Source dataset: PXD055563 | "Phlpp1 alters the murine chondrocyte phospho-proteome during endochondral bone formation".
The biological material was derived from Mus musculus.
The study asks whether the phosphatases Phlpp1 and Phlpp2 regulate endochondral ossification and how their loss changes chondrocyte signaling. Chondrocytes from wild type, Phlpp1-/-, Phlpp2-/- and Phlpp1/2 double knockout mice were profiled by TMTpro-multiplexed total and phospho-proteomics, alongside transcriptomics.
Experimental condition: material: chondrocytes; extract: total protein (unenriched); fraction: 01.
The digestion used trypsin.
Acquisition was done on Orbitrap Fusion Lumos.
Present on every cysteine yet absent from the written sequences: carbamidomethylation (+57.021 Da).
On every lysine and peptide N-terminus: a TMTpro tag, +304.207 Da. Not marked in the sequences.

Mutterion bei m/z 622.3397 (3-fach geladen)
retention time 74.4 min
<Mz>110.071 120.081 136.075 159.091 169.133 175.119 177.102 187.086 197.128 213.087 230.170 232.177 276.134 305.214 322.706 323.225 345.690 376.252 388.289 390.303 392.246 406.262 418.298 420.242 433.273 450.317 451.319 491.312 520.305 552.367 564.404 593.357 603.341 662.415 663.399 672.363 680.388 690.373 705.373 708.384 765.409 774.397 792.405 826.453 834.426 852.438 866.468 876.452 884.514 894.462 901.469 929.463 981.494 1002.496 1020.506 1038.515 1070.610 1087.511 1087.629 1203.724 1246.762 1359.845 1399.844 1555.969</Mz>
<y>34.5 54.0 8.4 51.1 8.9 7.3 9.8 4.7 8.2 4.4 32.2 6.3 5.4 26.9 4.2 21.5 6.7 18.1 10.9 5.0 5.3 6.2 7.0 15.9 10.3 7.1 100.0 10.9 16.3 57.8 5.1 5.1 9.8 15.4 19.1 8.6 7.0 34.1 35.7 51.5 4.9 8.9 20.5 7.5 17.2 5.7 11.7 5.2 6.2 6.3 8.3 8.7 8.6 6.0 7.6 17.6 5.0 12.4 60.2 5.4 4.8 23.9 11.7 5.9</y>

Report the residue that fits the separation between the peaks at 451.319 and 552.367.
The gap comes to 101.048. The residue that fits is threonine (T), residue mass 101.048.

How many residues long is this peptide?
Number of residues: 12.

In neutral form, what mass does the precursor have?
With 1.00728 as the proton mass, (m/z − 1.00728) × 3 = 1863.997 Da.

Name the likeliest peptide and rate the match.
AGSTSWSGFQTK [high]

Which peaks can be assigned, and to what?
- 451.319: y1
- 552.367: y2
- 884.514: y5
- 376.252: b1
- 433.273: b2
- 520.305: b3
- 708.384: b5
- 894.462: b6
- 981.494: b7
- 1038.515: b8
- 662.415: y3-H2O
- 663.399: y3-NH3
- 603.341: b4-H2O
- 690.373: b5-H2O
- 876.452: b6-H2O
- 1020.506: b8-H2O
- 680.388: a5
- 866.468: a6
- 276.134: FQ internal
- 120.081: imm(F)
- 159.091: imm(W)
- 305.214: whole tag

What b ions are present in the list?
b1, b2, b3, b5, b6, b7 and b8.

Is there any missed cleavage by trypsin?
None present.

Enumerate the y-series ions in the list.
y1, y2 and y5.

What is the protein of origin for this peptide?
RNA-binding protein 28 (Rbm28, Q8CGC6), residues 632 to 643.